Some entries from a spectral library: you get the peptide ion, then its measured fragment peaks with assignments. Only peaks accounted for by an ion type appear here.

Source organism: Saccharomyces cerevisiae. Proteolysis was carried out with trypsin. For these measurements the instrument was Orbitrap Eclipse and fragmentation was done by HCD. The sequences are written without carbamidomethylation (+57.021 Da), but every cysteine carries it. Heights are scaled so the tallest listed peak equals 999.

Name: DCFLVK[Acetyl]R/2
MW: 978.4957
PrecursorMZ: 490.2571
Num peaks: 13
120.081 299 imm F
126.092 167 imm K(ac)-17
143.118 40 imm K(ac)
175.120 275 y1
248.071 132 a2
276.066 401 b2
328.199 96 y2-17
345.225 214 y2
423.135 98 b3
427.267 45 y3-17
444.294 500 y3
557.378 686 y4
704.446 999 y5
Reliability: high

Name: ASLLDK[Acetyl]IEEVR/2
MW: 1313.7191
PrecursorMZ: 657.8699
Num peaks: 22
126.092 501 imm K(ac)-17
159.077 52 b2
173.129 87 internal SL-28
175.120 316 y1
199.181 78 internal LL-28
201.124 93 internal SL
227.177 59 internal LL
229.119 41 internal LD
254.151 421 b3-18
258.145 38 internal DK[Acetyl]-28
272.162 118 b3
274.189 144 y2
286.141 80 internal DK[Acetyl]
399.225 143 internal LDK[Acetyl]
403.231 135 y3
408.235 50 y6(2+)
532.274 339 y4
645.358 331 y5
815.463 307 y6
930.490 999 y7
1043.575 536 y8
1156.657 78 y9
Reliability: high

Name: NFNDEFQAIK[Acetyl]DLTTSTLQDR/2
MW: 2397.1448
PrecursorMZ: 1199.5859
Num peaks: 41
175.119 341 y1
230.078 90 internal ND
234.124 321 a2
245.078 51 internal DE
262.119 231 b2
290.147 66 y2
313.189 44 internal QAI
359.120 152 internal NDE
376.163 92 b3
377.146 56 internal FND
401.179 52 y3-17
418.205 217 y3
491.189 135 b4
506.190 63 internal FNDE
531.290 87 y4
603.205 147 b5-17
620.231 115 b5
632.339 144 y5
719.370 284 y6
750.276 54 b6-17
767.302 83 b6
802.405 91 y7-18
820.417 269 y7
878.332 49 b7-17
895.361 46 b7
921.464 400 y8
949.374 87 b8-17
966.394 115 b8
1017.532 54 y9-17
1034.549 449 y9
1149.576 560 y10
1301.677 85 y11-18
1319.681 999 y11
1414.749 49 y12-18
1432.768 436 y12
1433.769 529 y12 13C
1503.803 667 y13
1613.856 67 y14-18
1614.849 212 y14-17
1631.861 272 y14
1778.931 220 y15
Reliability: high

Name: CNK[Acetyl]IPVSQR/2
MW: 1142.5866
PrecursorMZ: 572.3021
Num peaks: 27
126.092 129 imm K(ac)-17
133.043 36 a1
143.118 15 imm K(ac)
175.120 45 y1
216.099 38 internal SQ
256.203 30 internal K[Acetyl]I-28
258.055 24 b2-17
275.082 62 b2
284.198 10 internal K[Acetyl]I
285.157 21 y5-17(2+)
293.670 11 y5(2+)
373.184 14 y3-17
390.211 51 y3
427.178 20 b3-18
428.161 97 b3-17
445.188 458 b3
489.280 19 y4
530.278 22 a4
541.246 16 b4-17
558.272 38 b4
563.297 22 prec-18(2+)
568.322 12 y5-18
569.307 42 y5-17
586.332 999 y5
699.417 194 y6
869.522 132 y7
983.565 21 y8
Reliability: high